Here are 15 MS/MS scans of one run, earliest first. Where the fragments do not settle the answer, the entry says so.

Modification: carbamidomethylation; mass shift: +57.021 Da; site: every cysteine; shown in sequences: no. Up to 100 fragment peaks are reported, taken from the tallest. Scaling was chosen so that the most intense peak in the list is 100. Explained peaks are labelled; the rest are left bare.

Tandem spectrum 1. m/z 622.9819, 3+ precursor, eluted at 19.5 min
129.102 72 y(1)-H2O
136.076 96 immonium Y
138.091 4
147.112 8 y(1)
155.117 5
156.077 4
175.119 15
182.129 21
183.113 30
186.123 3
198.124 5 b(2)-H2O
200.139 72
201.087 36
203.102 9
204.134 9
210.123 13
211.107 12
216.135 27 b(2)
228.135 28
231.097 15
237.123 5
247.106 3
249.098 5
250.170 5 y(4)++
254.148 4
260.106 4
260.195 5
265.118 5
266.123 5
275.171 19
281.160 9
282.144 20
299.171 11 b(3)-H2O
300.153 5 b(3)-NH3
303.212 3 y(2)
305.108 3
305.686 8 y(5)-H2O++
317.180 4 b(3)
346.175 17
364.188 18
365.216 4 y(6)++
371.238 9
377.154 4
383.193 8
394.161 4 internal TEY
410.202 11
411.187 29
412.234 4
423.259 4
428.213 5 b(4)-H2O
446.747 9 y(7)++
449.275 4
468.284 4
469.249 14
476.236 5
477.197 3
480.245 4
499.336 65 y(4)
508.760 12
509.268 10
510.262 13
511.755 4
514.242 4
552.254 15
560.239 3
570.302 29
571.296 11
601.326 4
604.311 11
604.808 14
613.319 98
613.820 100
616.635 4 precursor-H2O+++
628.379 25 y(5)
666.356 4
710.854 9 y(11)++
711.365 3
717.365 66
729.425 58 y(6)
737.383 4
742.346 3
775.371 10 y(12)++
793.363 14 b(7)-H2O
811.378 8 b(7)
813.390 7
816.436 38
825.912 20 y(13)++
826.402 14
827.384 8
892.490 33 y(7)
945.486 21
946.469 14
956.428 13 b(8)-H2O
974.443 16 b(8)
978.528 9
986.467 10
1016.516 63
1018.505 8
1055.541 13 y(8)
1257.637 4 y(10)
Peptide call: SKTEYTTYYTEPVRK with an M+1 precursor
Est. probability: 0.99
Chemical formula: C84H128N20O28

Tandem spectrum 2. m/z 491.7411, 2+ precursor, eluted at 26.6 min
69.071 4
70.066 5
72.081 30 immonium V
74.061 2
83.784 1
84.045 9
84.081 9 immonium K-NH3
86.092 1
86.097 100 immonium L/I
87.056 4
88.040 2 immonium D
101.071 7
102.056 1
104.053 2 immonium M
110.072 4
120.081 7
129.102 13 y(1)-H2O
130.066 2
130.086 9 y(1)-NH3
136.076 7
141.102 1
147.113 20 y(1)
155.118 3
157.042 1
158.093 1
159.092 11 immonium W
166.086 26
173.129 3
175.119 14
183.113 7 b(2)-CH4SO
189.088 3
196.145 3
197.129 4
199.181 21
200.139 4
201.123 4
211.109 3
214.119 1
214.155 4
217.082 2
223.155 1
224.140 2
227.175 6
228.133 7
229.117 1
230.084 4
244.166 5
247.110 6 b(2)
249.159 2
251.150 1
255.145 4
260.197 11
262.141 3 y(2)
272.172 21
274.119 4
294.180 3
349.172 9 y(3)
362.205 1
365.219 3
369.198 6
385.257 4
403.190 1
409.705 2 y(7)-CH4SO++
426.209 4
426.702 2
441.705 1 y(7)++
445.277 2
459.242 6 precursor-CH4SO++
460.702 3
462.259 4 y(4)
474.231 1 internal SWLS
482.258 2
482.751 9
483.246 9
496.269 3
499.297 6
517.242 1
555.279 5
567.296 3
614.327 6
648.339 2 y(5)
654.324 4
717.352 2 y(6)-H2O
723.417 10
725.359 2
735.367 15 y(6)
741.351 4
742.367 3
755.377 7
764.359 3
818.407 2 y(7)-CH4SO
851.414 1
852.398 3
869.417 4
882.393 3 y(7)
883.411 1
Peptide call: VM(+15.99)SWLSDK with an M+1 precursor
Est. probability: 0.99
Chemical formula: C43H68N10O14S

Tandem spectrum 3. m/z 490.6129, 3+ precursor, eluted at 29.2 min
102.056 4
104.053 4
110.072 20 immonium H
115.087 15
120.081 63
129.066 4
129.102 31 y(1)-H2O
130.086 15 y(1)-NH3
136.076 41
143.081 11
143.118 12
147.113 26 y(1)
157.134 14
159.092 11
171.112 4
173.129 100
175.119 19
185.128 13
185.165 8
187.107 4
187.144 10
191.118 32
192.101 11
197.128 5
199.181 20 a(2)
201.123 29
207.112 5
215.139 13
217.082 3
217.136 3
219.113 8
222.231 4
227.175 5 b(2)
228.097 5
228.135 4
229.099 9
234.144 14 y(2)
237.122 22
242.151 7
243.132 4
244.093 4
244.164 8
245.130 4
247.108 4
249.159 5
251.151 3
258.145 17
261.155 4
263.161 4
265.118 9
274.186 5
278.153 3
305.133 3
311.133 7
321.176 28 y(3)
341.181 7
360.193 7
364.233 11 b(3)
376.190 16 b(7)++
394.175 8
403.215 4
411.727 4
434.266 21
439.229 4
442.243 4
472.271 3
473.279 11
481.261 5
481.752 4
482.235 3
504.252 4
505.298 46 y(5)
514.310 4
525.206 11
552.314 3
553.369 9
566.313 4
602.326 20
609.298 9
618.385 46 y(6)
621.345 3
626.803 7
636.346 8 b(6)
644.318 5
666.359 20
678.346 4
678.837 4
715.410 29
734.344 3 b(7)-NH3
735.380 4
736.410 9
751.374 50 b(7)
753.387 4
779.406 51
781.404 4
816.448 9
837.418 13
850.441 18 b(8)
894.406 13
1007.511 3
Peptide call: IIHSGQDVLALSSK with an M+2 precursor
Est. probability: 0.99
Chemical formula: C64H110N18O21

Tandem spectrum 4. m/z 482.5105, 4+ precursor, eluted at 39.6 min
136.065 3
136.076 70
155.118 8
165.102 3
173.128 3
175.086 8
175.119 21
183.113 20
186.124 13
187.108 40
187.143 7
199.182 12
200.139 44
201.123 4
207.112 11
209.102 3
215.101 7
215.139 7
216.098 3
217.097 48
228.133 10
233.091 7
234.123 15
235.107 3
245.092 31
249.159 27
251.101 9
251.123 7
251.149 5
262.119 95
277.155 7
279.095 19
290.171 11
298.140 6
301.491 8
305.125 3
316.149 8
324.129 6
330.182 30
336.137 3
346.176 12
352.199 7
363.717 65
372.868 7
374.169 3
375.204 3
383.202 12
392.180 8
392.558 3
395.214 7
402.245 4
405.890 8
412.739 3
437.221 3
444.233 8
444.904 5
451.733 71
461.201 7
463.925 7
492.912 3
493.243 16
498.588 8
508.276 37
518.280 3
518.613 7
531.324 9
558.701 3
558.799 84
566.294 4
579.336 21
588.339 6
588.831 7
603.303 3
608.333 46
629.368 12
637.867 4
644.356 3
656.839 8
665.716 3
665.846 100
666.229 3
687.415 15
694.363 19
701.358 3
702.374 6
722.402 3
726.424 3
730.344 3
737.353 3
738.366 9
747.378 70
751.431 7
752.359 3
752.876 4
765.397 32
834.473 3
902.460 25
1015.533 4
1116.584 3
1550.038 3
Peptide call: unassigned

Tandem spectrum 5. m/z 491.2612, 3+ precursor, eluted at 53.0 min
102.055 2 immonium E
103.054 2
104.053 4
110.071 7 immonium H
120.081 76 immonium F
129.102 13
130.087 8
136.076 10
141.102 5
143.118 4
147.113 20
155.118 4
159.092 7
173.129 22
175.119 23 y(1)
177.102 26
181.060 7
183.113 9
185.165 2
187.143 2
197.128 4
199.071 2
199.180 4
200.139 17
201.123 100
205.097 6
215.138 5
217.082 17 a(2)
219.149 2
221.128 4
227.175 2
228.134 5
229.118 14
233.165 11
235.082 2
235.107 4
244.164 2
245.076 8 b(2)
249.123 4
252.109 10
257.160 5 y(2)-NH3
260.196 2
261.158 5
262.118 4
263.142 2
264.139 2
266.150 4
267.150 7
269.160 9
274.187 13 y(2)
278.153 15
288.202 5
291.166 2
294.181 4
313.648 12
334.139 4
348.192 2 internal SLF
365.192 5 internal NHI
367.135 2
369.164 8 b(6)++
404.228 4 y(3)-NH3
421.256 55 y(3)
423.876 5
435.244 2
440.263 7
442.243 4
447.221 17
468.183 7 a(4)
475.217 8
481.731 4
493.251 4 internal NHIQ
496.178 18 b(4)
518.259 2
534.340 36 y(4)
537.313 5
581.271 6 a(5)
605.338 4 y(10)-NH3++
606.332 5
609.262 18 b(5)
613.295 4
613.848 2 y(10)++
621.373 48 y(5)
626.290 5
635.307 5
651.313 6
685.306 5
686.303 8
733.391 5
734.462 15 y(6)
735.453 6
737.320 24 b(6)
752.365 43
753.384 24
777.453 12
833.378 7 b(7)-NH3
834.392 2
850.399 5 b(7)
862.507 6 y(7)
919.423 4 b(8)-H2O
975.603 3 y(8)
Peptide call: DENHIQLSLFVR with an M+1 precursor
Est. probability: 0.99
Chemical formula: C65H103N19O20

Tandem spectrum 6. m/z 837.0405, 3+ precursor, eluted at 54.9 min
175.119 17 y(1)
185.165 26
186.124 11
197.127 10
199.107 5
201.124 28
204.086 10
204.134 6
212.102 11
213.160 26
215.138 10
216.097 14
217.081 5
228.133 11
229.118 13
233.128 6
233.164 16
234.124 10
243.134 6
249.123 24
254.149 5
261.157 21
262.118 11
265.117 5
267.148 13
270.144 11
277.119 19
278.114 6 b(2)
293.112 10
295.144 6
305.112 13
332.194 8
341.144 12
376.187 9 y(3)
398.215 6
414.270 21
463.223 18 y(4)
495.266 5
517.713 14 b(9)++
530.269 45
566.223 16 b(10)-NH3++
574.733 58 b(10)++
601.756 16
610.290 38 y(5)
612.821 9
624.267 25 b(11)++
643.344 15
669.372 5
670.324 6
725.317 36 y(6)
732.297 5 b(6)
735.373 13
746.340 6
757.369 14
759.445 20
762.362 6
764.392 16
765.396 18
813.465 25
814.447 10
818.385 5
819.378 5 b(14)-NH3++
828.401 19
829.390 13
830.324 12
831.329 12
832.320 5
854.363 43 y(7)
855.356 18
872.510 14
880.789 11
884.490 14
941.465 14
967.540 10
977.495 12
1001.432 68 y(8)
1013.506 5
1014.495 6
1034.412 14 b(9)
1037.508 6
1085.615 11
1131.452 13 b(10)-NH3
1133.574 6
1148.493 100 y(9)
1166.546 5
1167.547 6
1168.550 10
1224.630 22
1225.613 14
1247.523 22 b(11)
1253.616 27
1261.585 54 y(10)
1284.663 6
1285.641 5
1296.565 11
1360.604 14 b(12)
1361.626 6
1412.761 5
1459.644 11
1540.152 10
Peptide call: YNTHTDSTNNVLFFEDFSSNR with an M+1 precursor
Est. probability: 0.99
Chemical formula: C109H154N30O39

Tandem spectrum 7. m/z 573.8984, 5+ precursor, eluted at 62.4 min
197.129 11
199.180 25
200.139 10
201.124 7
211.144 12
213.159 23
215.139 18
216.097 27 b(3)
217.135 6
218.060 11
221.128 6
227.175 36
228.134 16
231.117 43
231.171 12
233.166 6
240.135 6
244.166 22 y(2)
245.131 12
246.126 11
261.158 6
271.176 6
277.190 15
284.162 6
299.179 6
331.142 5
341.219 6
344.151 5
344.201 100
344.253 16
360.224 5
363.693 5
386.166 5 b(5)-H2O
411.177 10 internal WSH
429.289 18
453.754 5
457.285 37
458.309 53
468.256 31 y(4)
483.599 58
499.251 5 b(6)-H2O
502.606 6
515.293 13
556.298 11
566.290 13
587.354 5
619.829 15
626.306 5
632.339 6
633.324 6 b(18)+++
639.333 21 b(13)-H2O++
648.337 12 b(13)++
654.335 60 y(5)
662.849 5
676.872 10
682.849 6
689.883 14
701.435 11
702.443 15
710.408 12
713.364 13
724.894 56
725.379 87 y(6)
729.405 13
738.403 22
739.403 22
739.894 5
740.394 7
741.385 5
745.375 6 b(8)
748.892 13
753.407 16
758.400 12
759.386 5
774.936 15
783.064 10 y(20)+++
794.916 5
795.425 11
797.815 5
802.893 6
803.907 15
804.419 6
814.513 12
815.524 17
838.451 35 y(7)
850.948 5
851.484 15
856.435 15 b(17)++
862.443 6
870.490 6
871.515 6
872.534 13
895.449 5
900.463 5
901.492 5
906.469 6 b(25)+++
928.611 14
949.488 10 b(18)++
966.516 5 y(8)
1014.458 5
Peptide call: SGASTLIDDLKGHYGPVWQIAWSHPK with an M+2 precursor
Est. probability: 0.90
Chemical formula: C132H195N35O37

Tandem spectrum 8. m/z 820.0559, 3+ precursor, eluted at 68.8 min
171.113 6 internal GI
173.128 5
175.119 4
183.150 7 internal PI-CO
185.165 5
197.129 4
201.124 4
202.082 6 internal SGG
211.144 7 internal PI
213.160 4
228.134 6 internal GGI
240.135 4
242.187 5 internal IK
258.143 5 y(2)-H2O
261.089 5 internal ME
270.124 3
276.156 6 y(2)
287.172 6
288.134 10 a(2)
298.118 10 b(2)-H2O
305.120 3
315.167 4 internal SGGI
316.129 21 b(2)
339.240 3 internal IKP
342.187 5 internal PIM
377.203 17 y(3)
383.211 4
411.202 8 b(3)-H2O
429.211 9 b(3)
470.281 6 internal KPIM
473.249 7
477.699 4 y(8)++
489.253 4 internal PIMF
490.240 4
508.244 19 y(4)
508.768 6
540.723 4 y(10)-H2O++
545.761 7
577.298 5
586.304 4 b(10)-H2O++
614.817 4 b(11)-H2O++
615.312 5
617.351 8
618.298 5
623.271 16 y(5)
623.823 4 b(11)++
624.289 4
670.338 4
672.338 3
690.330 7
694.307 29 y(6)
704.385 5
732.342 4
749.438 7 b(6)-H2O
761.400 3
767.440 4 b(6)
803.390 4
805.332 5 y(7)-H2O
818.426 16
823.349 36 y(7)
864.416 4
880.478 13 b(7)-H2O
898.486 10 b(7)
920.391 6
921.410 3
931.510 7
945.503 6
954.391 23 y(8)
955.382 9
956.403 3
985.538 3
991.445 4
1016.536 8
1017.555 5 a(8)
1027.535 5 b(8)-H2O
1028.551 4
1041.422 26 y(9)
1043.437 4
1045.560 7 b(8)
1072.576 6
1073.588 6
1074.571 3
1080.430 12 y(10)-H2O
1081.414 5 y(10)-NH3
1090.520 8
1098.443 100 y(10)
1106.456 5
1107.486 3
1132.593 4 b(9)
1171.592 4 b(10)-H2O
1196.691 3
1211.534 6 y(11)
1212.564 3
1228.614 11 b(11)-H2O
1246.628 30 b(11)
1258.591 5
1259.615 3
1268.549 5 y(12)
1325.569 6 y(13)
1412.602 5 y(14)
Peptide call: EWIKPIMFSGGIGSMEADMTEK with an M+1 precursor
Est. probability: 0.99
Chemical formula: C108H169N25O34S3

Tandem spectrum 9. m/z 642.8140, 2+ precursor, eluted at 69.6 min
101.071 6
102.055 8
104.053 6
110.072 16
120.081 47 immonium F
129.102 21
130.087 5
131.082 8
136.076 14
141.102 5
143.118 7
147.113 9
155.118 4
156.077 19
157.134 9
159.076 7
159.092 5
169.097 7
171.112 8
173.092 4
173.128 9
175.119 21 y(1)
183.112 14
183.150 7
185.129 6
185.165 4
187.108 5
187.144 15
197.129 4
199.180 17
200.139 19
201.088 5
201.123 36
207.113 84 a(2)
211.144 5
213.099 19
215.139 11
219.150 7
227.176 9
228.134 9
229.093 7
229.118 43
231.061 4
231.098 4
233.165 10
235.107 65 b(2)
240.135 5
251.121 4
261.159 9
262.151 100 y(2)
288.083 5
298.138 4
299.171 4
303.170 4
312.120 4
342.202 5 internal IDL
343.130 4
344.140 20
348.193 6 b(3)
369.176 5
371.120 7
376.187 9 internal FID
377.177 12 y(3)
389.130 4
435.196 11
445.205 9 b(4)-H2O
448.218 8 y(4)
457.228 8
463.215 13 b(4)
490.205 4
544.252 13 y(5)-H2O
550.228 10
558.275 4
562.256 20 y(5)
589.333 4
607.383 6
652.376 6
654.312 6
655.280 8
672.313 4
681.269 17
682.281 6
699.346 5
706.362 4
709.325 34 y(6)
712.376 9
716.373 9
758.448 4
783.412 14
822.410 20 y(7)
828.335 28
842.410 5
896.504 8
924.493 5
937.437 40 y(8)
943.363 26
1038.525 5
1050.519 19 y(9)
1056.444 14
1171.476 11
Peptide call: SFIDLFNAN(+0.98)SR
Est. probability: 0.99
Chemical formula: C57H85N15O19

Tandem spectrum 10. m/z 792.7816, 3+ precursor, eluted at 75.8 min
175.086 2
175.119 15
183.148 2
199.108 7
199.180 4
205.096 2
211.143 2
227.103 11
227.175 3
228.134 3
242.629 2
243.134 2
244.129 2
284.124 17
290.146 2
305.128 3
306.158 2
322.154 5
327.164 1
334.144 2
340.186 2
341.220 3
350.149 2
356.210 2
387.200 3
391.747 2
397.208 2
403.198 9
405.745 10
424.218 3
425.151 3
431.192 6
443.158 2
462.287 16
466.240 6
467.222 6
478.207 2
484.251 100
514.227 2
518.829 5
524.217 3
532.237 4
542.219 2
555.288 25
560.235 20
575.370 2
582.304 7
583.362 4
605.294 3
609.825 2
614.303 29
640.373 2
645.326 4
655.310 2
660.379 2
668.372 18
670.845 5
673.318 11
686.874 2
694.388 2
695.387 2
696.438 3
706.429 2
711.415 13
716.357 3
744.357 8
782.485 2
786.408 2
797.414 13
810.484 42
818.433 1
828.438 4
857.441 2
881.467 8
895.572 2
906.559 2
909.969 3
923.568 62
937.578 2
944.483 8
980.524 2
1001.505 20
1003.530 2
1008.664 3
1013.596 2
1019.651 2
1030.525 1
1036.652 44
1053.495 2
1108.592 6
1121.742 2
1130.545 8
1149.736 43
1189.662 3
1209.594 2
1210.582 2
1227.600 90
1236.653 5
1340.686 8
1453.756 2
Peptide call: no reliable match

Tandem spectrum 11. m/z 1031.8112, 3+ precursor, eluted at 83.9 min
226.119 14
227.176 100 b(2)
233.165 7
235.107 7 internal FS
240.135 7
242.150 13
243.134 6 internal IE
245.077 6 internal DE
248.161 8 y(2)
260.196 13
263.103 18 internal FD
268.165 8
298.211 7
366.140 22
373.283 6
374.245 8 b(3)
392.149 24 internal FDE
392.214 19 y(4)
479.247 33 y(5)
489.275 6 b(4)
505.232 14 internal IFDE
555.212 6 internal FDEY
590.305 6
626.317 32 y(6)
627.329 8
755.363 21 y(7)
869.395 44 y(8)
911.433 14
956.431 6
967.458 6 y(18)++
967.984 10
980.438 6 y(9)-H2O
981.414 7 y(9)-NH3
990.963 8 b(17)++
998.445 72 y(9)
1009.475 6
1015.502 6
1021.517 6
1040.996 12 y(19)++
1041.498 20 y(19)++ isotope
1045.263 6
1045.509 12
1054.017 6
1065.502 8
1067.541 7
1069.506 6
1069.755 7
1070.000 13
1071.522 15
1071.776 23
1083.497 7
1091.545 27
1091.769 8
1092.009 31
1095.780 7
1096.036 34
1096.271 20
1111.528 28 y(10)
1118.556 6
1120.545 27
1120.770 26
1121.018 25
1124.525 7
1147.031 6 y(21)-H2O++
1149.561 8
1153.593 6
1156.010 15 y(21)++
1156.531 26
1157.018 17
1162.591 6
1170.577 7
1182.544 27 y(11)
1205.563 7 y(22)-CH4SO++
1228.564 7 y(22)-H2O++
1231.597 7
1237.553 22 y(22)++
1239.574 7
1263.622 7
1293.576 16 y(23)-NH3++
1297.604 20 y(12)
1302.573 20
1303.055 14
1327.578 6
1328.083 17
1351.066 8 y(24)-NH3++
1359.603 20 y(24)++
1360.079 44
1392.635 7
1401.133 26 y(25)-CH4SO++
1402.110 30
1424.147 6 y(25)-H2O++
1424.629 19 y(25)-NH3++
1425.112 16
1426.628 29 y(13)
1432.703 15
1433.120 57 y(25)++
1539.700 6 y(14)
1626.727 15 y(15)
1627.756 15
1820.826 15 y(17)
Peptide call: LIFDEYETM(+15.99)IGHSIEDAIENEFSGSTK with an M+2 precursor
Est. probability: 0.99
Chemical formula: C135H203N31O50S

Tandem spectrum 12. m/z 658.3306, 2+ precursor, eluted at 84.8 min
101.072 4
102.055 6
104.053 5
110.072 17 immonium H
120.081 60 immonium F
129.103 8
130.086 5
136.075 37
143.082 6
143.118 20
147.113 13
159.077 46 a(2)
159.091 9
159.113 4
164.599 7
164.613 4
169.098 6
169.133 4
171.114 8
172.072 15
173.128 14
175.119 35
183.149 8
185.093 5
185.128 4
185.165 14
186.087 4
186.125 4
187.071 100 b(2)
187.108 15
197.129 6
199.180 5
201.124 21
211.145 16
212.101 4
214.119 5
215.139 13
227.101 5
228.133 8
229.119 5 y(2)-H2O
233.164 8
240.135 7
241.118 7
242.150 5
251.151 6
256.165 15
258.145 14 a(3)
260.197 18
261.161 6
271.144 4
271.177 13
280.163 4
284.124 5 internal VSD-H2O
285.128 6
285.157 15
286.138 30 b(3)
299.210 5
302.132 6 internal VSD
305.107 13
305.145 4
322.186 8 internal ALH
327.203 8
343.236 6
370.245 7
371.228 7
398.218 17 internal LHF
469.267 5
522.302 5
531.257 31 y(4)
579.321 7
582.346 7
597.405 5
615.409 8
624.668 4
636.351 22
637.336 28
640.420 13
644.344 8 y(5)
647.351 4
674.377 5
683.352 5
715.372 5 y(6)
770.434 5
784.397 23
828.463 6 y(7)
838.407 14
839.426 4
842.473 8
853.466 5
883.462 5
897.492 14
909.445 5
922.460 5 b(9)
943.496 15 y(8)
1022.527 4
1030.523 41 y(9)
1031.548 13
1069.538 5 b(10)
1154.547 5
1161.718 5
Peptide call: DAVSDLALHFLD
Est. probability: 0.99
Chemical formula: C59H90N14O20

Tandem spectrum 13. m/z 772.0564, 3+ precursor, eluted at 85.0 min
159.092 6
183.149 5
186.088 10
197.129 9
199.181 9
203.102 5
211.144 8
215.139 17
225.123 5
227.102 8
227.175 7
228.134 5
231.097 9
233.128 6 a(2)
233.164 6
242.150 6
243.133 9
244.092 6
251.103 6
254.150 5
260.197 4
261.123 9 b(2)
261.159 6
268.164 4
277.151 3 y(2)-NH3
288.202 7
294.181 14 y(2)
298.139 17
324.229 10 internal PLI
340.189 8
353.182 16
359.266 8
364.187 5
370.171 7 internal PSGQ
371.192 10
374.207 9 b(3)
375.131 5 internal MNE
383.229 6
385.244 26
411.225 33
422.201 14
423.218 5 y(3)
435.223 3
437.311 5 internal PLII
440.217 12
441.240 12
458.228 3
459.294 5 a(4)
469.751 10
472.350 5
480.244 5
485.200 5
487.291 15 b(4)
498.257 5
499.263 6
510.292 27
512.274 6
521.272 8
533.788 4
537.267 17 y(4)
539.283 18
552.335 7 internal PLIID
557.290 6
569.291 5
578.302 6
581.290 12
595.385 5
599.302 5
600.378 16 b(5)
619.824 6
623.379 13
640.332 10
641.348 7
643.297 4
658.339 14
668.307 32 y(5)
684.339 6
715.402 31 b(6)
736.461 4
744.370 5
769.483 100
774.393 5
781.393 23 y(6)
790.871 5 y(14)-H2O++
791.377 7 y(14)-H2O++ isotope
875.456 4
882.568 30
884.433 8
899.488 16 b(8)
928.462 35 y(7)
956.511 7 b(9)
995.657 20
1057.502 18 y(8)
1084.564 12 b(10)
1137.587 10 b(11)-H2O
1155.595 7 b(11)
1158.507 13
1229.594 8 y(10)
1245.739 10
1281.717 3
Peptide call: YPLIIDPSGQATEFIMNEFK with an M+1 precursor
Est. probability: 0.99
Chemical formula: C107H161N23O32S

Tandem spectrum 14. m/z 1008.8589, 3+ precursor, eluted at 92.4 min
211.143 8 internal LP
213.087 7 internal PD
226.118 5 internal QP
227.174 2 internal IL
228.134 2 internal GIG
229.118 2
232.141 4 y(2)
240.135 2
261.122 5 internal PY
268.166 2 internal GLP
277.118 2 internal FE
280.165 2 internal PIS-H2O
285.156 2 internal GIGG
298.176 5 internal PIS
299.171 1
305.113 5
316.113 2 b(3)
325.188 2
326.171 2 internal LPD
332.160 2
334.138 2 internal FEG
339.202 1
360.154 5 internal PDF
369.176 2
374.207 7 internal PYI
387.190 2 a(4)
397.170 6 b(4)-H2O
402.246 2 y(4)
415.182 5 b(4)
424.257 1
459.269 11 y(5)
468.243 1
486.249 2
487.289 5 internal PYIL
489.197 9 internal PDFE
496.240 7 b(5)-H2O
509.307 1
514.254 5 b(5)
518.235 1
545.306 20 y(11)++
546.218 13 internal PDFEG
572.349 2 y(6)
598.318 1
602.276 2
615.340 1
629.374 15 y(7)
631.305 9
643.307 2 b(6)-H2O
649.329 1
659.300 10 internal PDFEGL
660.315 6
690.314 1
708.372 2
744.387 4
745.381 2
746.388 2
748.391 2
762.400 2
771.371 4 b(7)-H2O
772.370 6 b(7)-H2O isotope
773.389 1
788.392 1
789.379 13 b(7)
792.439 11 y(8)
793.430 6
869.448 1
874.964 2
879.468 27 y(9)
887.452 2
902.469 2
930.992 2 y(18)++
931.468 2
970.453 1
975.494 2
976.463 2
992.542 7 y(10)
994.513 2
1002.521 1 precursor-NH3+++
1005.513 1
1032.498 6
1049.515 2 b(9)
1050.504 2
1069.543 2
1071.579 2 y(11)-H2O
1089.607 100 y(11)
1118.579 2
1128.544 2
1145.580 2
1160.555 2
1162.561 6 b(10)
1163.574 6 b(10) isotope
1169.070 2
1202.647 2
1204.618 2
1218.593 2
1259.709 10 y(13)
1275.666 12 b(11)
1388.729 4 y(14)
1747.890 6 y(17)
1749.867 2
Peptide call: EEGVVFQPYILPDFEGLPISYGIGGLGR with an M+2 precursor
Est. probability: 0.99
Chemical formula: C142H212N32O41

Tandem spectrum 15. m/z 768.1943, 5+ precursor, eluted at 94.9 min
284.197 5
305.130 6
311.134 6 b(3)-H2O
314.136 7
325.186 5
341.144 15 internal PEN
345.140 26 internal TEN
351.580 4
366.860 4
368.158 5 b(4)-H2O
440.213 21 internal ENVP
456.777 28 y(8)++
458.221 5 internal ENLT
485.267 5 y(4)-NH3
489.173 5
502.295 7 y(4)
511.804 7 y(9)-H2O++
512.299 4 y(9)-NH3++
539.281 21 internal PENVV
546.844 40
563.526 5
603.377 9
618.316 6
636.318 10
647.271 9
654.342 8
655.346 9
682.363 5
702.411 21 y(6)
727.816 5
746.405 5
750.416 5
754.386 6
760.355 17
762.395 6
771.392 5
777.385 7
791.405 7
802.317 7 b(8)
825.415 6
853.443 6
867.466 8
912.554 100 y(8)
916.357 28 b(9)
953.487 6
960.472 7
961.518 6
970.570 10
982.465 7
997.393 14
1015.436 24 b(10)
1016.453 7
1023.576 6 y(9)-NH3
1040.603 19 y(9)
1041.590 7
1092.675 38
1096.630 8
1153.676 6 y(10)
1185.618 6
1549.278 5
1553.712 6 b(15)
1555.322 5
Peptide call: EAQGDATENVPENVVSNIENLTQDLLQPLTVNQIK with an M+3 precursor
Est. probability: 0.55
Other contenders: EAQGDATENVPENVVSNIEN(+0.98)LTQDLLQPLTVNQIK with an M+2 precursor (0.15); EAQGDATENVPENVVSN(+0.98)IENLTQDLLQPLTVNQIK with an M+2 precursor (0.10)
Either deamidation, or the instrument picked a heavier isotope.

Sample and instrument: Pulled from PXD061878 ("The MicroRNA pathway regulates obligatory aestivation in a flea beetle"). The sample was taken from Psylliodes chrysocephalus. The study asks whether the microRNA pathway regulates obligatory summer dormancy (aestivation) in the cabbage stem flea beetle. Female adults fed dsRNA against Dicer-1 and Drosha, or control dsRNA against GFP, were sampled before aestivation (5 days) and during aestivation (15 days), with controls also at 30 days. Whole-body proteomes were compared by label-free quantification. Whole bodies of four females pooled, urea/thiourea extraction, chloroform/methanol precipitation, trypsin digestion in RapiGest, C18 StageTip cleanup; nano-LC reversed phase on Q Exactive HF, data-dependent top-10 HCD, label-free quantification in MaxQuant. Cleaved with trypsin. Tandem mass spectra were obtained by HCD.